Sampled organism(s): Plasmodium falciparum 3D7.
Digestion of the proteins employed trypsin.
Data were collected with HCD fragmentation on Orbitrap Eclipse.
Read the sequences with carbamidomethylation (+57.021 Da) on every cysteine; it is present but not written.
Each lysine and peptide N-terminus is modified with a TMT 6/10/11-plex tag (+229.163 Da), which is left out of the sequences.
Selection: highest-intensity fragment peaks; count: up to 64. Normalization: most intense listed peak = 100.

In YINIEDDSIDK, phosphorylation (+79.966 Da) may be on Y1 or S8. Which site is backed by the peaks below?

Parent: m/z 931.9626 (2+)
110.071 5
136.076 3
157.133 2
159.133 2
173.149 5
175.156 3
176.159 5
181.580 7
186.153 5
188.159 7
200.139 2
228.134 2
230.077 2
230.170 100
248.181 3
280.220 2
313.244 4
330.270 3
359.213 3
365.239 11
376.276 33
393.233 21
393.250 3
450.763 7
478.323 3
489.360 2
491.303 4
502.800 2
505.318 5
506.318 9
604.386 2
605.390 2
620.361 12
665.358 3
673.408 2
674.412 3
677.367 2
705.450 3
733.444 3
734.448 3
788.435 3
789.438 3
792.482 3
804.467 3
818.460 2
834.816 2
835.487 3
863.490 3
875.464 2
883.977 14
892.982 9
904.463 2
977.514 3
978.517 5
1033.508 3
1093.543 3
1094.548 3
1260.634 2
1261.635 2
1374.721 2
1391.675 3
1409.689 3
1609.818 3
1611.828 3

Localization to S8 is in line with b1 at 393.233, b2 at 506.318 and b3 at 620.361; localization to Y1 is not. S8 is the modified position, so the peptide reads YINIEDDS[+79.9663]IDK.

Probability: 0.99
Ion assignments: immonium Y 136.076; intact tag 230.170; a1 365.239; y1 376.276; b1 393.233; a2 478.323; y2 491.303; b2 506.318; y3 604.386; b3 620.361; y4-H3PO4 673.408; a4 705.450; b4 733.444; y5-H3PO4 788.435; b6 977.514